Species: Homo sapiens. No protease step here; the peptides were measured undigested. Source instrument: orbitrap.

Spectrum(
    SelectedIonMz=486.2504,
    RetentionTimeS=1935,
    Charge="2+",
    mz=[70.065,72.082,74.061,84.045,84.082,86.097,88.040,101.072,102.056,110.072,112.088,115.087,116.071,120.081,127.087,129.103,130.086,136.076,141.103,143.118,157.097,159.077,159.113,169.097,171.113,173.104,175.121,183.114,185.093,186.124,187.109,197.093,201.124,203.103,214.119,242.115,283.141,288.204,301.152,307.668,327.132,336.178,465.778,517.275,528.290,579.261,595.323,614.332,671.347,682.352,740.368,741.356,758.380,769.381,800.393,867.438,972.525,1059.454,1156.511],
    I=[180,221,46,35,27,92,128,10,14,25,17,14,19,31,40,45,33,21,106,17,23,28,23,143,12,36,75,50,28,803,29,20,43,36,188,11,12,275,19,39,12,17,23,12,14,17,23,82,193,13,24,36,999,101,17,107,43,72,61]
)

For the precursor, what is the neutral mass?
970.486 Da, obtained as 2 × (m/z − 1.00728).

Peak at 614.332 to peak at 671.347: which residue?
The spacing comes out at 57.015. That corresponds to glycine (G), residue mass 57.021.

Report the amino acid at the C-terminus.
Arginine (R).

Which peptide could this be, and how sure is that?
NVSGPNDLR
Estimated confidence: confident, 99%

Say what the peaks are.
175.121 is y1, 288.204 is y2, 517.275 is y4, 614.332 is y5, 307.668 is y5(2+), 671.347 is y6, 336.178 is y6(2+), 758.380 is y7, 214.119 is b2, 301.152 is b3, 740.368 is y7-H2O, 741.356 is y7-NH3, 197.093 is b2-NH3, 283.141 is b3-H2O, 186.124 is a2, 159.113 is internal-VS-CO, 169.097 is internal-VS-H2O, 187.109 is internal-VS, 242.115 is internal-SGP, 327.132 is internal-PND, 70.065 is immonium P, 72.082 is immonium V, 86.097 is immonium L/I, 88.040 is immonium D, 112.088 is immonium R-NH3

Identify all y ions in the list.
y1, y2, y4, y5, y6 and y7.